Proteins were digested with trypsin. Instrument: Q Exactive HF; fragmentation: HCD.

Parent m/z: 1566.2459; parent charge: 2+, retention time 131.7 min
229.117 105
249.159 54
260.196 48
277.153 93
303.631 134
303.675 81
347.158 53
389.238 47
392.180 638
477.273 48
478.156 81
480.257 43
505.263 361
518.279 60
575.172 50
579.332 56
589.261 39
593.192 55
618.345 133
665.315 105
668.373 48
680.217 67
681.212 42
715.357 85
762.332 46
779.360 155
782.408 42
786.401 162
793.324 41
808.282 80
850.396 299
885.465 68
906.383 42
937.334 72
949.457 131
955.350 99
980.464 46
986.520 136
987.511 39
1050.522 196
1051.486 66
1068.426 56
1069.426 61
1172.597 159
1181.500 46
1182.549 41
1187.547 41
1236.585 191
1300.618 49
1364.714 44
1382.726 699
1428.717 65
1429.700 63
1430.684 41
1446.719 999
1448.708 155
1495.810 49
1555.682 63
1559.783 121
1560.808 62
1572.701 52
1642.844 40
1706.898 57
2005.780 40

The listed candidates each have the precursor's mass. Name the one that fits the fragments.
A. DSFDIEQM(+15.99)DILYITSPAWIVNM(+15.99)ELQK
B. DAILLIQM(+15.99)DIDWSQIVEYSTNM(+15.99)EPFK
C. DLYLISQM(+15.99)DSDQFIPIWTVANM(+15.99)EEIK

DLYLISQM(+15.99)DSDQFIPIWTVANM(+15.99)EEIK, labeled C.

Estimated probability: 0.99
Peaks accounted for: b2+ at 229.117; int LY-CO at 249.159; y2+ at 260.196; int LY at 277.153; y3+ at 389.238; b3+ at 392.180; int SQM(+15.99)D at 478.156; b4+ at 505.263; y4+ at 518.279; b5+ at 618.345; y5+ at 665.315; int PIWTVA at 668.373; y6-CH4SO+ at 715.357; y6-NH3+ at 762.332; y6+ at 779.360; y7-CH4SO+ at 786.401; y7+ at 850.396; y8-CH4SO+ at 885.465; y8+ at 949.457; b8+ at 980.464; y9+ at 1050.522; y10-CH4SO+ at 1172.597; b10+ at 1182.549; y10+ at 1236.585; y12-CH4SO+ at 1382.726; y12-H2O+ at 1428.717; y12-NH3+ at 1429.700; y12+ at 1446.719; y13-CH4SO+ at 1495.810; b13-NH3+ at 1555.682; y13+ at 1559.783; b13+ at 1572.701; y14+ at 1706.898